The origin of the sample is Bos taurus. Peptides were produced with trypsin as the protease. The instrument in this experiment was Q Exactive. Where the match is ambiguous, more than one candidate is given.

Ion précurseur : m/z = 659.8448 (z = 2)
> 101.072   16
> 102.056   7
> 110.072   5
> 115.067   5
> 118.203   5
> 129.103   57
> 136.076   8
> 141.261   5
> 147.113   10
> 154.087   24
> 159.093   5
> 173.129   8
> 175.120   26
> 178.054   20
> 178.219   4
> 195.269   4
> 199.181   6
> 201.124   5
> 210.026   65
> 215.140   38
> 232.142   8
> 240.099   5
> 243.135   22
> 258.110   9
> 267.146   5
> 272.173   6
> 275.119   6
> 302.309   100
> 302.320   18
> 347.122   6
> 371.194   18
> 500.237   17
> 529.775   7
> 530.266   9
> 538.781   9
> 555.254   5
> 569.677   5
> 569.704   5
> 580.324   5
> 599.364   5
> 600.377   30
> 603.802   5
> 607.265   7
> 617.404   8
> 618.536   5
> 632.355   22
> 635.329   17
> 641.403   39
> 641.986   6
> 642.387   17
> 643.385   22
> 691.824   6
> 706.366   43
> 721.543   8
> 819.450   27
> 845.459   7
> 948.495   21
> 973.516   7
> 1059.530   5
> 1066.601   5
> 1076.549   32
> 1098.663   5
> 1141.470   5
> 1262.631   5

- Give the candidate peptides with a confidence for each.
  ELQENLKTMGR
Confidence: very likely
Other candidates: nothing close

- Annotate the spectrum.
  101.072: imm. Q, 102.056: a1, 175.120: y1, 215.140: a2, 232.142: y2, 243.135: b2, 371.194: b3, 500.237: b4, 529.775: y9-18^2, 530.266: y9-17^2, 538.781: y9^2, 819.450: y7, 948.495: y8, 1059.530: y9-17, 1076.549: y9

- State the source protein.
  RING finger protein 17 (RNF17, E1BFJ4), residues 1046 to 1056.

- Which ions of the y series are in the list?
  y1, y2, y7, y8 and y9.

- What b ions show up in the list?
  b2, b3 and b4.